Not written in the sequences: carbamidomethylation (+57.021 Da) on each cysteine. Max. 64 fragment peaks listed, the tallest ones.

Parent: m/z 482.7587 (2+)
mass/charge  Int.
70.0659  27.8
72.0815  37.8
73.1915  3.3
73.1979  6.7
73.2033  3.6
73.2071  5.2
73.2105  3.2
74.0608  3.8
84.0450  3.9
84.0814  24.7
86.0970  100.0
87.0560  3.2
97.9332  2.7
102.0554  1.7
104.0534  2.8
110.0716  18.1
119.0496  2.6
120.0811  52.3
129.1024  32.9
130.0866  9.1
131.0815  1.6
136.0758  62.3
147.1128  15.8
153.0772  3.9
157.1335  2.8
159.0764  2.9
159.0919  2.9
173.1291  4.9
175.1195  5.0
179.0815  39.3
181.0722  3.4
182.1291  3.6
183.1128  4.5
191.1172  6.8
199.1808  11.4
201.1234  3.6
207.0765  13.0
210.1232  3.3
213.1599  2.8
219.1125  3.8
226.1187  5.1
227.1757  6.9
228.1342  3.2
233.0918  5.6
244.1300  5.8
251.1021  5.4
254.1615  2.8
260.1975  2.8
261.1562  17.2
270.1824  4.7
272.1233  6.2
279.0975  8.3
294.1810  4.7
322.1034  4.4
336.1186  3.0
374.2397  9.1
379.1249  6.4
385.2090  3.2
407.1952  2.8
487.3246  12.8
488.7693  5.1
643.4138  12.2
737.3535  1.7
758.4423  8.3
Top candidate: [+43.0058]-YDGVLLNK
Confidence: 90%
Alternatives: none
Elemental formula: C43H69N11O14
Error: +0.3 ppm
Explained intensity: 66%
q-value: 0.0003
Protein: Large ribosomal subunit protein uL5 (NEMVEDRAFT_v1g193684, A7SUJ1)
Residues: 159-166
Organism: Nematostella vectensis
Precursor neutral mass: 963.503 Da
Residues the ladder does not order: none
Assignments:
m/z 72.08: Imm-V
m/z 84.08: Imm-K-NH3
m/z 86.10: Imm-L/I
m/z 87.06: Imm-N
m/z 129.10: y1-H2O+
m/z 130.09: y1-NH3+
m/z 136.08: Imm-Y
m/z 147.11: y1+
m/z 179.08: a1+
m/z 199.18: LL-CO internal
m/z 207.08: b1+
m/z 213.16: VL internal
m/z 227.18: LL internal
m/z 228.13: LN internal
m/z 244.13: y2-NH3+
m/z 261.16: y2+
m/z 270.18: GVL internal
m/z 272.12: DGV internal
m/z 322.10: b2+
m/z 374.24: y3+
m/z 379.12: b3+
m/z 385.21: DGVL internal
m/z 487.32: y4+
m/z 643.41: y6+
m/z 758.44: y7+

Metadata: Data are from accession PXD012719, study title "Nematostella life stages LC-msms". The sample is from Nematostella vectensis. Cleavage enzyme: trypsin. Fragmentation was carried out by HCD, with Q Exactive as the instrument.